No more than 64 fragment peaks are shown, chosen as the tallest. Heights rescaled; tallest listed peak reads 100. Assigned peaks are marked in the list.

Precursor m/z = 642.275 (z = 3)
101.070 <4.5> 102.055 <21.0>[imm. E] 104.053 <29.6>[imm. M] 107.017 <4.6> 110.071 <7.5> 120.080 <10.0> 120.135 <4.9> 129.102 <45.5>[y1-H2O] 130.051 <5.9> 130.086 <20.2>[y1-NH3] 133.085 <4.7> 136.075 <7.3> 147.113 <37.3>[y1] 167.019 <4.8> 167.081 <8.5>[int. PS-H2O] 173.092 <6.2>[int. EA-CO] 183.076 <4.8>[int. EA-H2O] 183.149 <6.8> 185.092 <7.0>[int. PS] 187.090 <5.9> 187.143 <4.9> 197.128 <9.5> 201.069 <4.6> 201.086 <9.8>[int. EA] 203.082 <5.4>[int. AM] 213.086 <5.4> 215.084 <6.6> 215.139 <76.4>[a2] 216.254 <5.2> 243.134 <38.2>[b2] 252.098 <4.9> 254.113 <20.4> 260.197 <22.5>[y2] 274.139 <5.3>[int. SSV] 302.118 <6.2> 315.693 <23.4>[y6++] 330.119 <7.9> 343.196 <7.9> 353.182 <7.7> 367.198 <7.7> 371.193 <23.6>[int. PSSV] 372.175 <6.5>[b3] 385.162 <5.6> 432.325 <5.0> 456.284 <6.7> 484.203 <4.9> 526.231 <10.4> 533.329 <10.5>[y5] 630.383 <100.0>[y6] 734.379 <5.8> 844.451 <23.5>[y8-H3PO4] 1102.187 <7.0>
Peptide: LEEAMS[Phospho]ELT[Phospho]MPSSVLK [0.90]
Modifications: phosphorylation on S6 and phosphorylation on T9
Chemical formula: C75H131N17O33P2S2
Calculated mass: 1923.8012 Da
Bonds covered: 6 of 15
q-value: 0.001
Order not fixed by the main ion series: L1-E2, A4-M10, S12-V14

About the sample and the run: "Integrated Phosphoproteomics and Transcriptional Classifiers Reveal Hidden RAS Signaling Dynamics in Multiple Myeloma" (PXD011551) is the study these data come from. This one is from Homo sapiens. Experimental condition: health: multiple myeloma; strain: MM.1S; extract: phosphopeptide enrichment (Fe3+-IMAC). Peptides were produced with trypsin as the protease. MS2 spectra: HCD, acquired on Q Exactive Plus.